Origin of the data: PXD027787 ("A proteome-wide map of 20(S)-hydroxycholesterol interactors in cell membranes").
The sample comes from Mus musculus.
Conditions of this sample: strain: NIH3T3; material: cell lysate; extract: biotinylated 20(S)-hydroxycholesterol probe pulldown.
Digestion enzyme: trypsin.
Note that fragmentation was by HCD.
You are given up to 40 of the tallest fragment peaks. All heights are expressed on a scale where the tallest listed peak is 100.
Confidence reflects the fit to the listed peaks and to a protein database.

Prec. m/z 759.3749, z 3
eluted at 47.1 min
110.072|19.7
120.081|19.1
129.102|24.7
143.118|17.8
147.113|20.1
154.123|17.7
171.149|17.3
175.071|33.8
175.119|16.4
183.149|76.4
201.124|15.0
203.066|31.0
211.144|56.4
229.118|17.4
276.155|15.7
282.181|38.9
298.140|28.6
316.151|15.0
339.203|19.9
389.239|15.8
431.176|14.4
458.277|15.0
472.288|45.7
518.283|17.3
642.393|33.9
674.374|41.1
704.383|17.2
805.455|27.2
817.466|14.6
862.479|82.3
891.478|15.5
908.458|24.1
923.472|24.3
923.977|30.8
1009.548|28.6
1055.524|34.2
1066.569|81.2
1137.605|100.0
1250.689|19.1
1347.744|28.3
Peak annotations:
147.113  y1 +K
276.155  y2 +E
389.239  y3 +I
518.283  y4 +E
704.383  y6 +SV
817.466  y7 +L
923.472  y16 2+
203.066  b2 +DS
316.151  b3 +L
431.176  b4 +D
129.102  y1-H2O
891.478  y16-CH4SO 2+
298.140  b3-H2O
175.071  a2
110.072  imm H
120.081  imm F
923.977  y16 2+ M+1
Interpretation: DSLDPSFTHAM[+15.9949]QLLSVEIEK (strong, 90%)
Formula: C99H158N24O35S
Explained intensity: 30%
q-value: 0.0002